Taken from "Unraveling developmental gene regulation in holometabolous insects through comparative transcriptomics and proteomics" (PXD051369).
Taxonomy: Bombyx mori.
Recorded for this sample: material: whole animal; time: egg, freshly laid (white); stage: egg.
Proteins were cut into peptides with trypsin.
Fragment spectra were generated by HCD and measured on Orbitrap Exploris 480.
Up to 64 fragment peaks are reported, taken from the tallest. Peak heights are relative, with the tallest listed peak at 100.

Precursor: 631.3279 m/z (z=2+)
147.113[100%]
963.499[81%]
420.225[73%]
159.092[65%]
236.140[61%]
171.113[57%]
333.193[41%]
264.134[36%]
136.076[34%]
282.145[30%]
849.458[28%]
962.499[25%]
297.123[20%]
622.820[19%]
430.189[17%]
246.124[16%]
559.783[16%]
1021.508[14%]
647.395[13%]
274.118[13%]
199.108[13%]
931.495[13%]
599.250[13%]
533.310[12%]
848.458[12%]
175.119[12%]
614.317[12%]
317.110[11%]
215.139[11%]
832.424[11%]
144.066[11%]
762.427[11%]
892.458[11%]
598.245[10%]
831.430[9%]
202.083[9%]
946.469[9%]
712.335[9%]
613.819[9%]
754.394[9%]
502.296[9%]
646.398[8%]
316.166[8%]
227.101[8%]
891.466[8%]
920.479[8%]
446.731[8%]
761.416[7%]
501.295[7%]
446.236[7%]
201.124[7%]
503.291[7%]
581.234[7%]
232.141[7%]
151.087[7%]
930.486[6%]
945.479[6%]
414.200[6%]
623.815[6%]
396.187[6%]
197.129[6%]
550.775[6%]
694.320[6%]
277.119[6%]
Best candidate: (ac)-EKNSDLISWK
How sure: 0.50
Other possibilities: EK(ac)NSDLISWK - 0.35
Localization is not certain.
Interpreted peaks for the first candidate:
  147.113 y1
  333.193 y2
  420.225 y3
  533.310 y4
  646.398 y5
  761.416 y6
  848.458 y7
  962.499 y8
  414.200 b3
  316.166 y2-NH3
  831.430 y7-NH3
  945.479 y8-NH3
  282.145 b2-H2O
  396.187 b3-H2O
  598.245 b5-H2O
  144.066 a1
  622.820 p-NH3 2+
  317.110 internal NSD
  159.092 immonium W